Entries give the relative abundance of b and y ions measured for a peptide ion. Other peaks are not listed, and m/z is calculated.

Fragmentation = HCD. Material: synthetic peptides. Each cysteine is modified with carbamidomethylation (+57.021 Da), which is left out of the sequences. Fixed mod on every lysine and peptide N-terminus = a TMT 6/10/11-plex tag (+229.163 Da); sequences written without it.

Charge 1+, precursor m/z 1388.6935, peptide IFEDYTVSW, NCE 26
<peaks>
343.254 ... 12 b1
490.323 ... 8 b2
619.365 ... 16 b3
734.392 ... 65 b4
897.456 ... 38 b5
998.503 ... 71 b6
1097.572 ... 100 b7
1184.604 ... 58 b8
</peaks>

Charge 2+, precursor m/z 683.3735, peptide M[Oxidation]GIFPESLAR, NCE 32
<peaks>
175.119 ... 85 y1
246.156 ... 8 y2
359.240 ... 5 y3
377.206 ... 24 b1
434.227 ... 10 b2
446.272 ... 88 y4
547.311 ... 28 b3
672.367 ... 51 y6
694.380 ... 51 b4
791.432 ... 4 b5
819.436 ... 49 y7
920.475 ... 26 b6
932.520 ... 13 y8
989.541 ... 100 y9
1007.507 ... 17 b7
1120.591 ... 8 b8
1191.628 ... 14 b9
</peaks>

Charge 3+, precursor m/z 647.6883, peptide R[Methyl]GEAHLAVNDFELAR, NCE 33
<peaks>
175.119 ... 10 y1
246.156 ... 3 y2
293.679 ... 4 b3++
329.198 ... 7 b4++
359.240 ... 8 y3
397.727 ... 100 b5++
454.269 ... 66 b6++
457.308 ... 1 b2
488.283 ... 4 y4
489.788 ... 71 b7++
539.322 ... 15 b8++
586.351 ... 6 b3
596.343 ... 11 b9++
635.351 ... 24 y5
642.838 ... 2 y11++
653.857 ... 23 b10++
657.388 ... 8 b4
678.357 ... 1 y12++
727.391 ... 3 b11++
750.378 ... 11 y6
791.912 ... 10 b12++
794.447 ... 16 b5
848.454 ... 2 b13++
864.421 ... 30 y7
883.973 ... 2 b14++
963.489 ... 23 y8
1034.526 ... 38 y9
1147.611 ... 10 y10
</peaks>

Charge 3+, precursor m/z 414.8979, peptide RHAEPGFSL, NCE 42
<peaks>
110.071 ... 17 immonium H
132.102 ... 77 y1
193.639 ... 3 b1++
219.134 ... 31 y2
262.169 ... 14 b2++
297.687 ... 23 b3++
362.209 ... 100 b4++
386.271 ... 24 b1
410.735 ... 63 b5++
439.246 ... 93 b6++
512.780 ... 5 b7++
523.330 ... 6 b2
594.367 ... 8 b3
720.356 ... 3 y7
723.410 ... 27 b4
820.463 ... 4 b5
877.484 ... 18 b6
</peaks>

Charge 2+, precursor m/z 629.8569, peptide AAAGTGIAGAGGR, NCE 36
<peaks>
175.119 ... 38 y1
232.140 ... 4 y2
289.162 ... 9 y3
301.207 ... 91 b1
329.685 ... 5 y8++
360.199 ... 8 y4
372.244 ... 73 b2
417.220 ... 16 y5
443.282 ... 48 b3
488.258 ... 20 y6
500.303 ... 21 b4
601.342 ... 32 y7
658.363 ... 100 y8
759.411 ... 13 y9
771.456 ... 41 b7
816.432 ... 42 y10
842.493 ... 27 b8
887.469 ... 44 y11
899.515 ... 22 b9
958.506 ... 59 y12
970.552 ... 15 b10
1027.573 ... 8 b11
1084.595 ... 12 b12
</peaks>

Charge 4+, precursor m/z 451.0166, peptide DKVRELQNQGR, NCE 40
<peaks>
175.119 ... 95 y1
232.140 ... 53 y2
319.880 ... 26 b4+++
345.197 ... 74 b1
351.731 ... 95 b2++
360.199 ... 53 y3
362.894 ... 26 b5+++
400.589 ... 21 b6+++
401.265 ... 84 b3++
443.275 ... 58 b7+++
474.242 ... 100 y4
481.289 ... 74 b8+++
486.290 ... 68 y10+++
523.975 ... 26 b9+++
542.982 ... 79 b10+++
550.302 ... 26 y9++
600.379 ... 26 b6++
602.300 ... 58 y5
664.409 ... 21 b7++
715.385 ... 37 y6
721.430 ... 16 b8++
844.427 ... 21 y7
</peaks>

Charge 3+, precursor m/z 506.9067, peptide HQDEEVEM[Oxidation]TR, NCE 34
<peaks>
175.119 ... 13 y1
184.118 ... 13 b1++
248.147 ... 22 b2++
276.167 ... 9 y2
305.661 ... 100 b3++
326.160 ... 2 y5++
367.229 ... 70 b1
370.182 ... 43 b4++
423.202 ... 12 y3
434.704 ... 29 b5++
484.238 ... 3 b6++
495.288 ... 14 b2
552.245 ... 36 y4
610.315 ... 26 b3
651.313 ... 25 y5
739.357 ... 17 b4
780.356 ... 14 y6
868.400 ... 22 b5
909.398 ... 5 y7
967.468 ... 2 b6
1024.425 ... 3 y8
</peaks>

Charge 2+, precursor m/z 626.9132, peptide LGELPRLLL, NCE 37
<peaks>
132.102 ... 6 y1
245.186 ... 14 y2
343.254 ... 64 b1
400.276 ... 16 b2
448.282 ... 61 b6++
504.824 ... 18 b7++
529.318 ... 58 b3
561.366 ... 31 b8++
611.424 ... 27 y5
642.402 ... 100 b4
724.508 ... 37 y6
853.551 ... 9 y7
910.572 ... 49 y8
</peaks>

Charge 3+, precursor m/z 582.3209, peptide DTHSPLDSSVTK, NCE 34
<peaks>
292.156 ... 23 b3++
335.672 ... 45 b4++
345.197 ... 13 b1
376.276 ... 36 y1
384.198 ... 25 b5++
440.740 ... 24 b6++
446.245 ... 11 b2
477.323 ... 100 y2
498.253 ... 51 b7++
538.313 ... 12 y8++
541.769 ... 13 b8++
576.392 ... 30 y3
581.829 ... 17 y9++
583.304 ... 29 b3
585.285 ... 7 b9++
663.424 ... 24 y4
670.336 ... 43 b4
750.456 ... 25 y5
865.483 ... 25 y6
880.473 ... 1 b6
978.567 ... 5 y7
995.500 ... 2 b7
1075.620 ... 4 y8
</peaks>

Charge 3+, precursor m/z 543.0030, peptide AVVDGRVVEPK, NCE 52
<peaks>
237.168 ... 6 y2++
301.207 ... 98 b1
376.276 ... 49 y1
400.276 ... 93 b2
414.250 ... 14 b6++
473.328 ... 100 y2
499.344 ... 43 b3
507.319 ... 19 y7++
513.319 ... 23 b8++
564.832 ... 6 y8++
577.840 ... 3 b9++
602.371 ... 11 y3
614.371 ... 35 b4
671.393 ... 10 b5
701.440 ... 6 y4
800.508 ... 6 y5
827.494 ... 3 b6
</peaks>